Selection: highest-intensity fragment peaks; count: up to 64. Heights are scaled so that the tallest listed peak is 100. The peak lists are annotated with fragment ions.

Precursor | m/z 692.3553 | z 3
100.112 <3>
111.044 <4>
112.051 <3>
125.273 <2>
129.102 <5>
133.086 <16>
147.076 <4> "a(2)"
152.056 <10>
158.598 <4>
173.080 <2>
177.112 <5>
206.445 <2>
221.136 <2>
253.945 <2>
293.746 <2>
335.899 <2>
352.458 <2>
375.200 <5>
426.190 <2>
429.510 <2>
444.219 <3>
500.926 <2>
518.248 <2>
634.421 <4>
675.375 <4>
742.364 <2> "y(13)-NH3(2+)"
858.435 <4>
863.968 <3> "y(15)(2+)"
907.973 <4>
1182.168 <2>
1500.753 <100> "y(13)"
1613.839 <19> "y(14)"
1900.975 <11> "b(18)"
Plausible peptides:
  SSSSLLPELSAEANPFRNR (prob. 60%)
Neutral mass: 2074.044 Da

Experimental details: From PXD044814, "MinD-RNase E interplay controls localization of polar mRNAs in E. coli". organism=Escherichia coli. Experimental condition: strain: chi1488 (minicell-producing); material: minicells (cell poles); extract: anti-GFP pull-down of MS2-GFP-bound RNA, on-bead tryptic digest. Protein digestion was performed with trypsin. Acquisition was done on Q Exactive Plus. Peaks come from MaxQuant's processed lists, in which most multiply charged fragments are given as 1+.